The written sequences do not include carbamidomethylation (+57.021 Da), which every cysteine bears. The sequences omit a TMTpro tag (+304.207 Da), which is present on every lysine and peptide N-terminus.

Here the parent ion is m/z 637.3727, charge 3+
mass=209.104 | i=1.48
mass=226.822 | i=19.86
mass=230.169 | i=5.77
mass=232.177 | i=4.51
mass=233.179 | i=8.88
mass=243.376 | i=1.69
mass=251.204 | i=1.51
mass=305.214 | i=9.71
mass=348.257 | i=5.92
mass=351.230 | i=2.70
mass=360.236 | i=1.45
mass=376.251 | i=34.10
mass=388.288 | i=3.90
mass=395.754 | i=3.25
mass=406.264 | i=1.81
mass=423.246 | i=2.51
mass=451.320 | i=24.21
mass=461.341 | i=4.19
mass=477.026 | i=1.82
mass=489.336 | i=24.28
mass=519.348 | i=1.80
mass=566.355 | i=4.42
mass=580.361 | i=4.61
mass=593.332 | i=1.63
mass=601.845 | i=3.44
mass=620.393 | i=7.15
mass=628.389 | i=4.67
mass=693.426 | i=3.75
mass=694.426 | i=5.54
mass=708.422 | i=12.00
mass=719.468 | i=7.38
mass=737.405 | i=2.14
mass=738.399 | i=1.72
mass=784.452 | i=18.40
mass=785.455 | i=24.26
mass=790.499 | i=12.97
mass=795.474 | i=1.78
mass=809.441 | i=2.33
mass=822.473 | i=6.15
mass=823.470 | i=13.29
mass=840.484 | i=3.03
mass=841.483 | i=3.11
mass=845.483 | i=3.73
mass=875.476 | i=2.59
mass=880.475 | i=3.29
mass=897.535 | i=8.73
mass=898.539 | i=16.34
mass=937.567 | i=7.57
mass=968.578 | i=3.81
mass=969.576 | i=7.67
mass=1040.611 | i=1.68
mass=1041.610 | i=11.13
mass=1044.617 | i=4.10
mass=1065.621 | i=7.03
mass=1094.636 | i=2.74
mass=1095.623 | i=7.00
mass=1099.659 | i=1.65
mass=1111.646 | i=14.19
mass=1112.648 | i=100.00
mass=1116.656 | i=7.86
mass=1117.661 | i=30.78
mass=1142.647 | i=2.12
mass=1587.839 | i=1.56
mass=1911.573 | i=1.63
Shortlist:
1. TITVAFQHAADK (99%)
Formula: C74[13C]14H142N18[15N]4O24; Calculated monoisotopic mass: 1909.0918 Da; Error: +2.3 ppm; Explained intensity: 19%; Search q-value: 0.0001; Order not shown by the fragments: none
Peaks accounted for: tag ion = 305.21, b1 = 406.26, y5^2+ = 423.25, y1 = 451.32, b2 = 519.35, y2 = 566.36, b8-NH3^2+ = 593.33, b8^2+ = 601.85, b3 = 620.39, y4 = 708.42, b4 = 719.47, b5 = 790.50, y5 = 845.48, b6 = 937.57, b7 = 1065.62

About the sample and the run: Digestion was done with trypsin. Recorded on Orbitrap Fusion Lumos.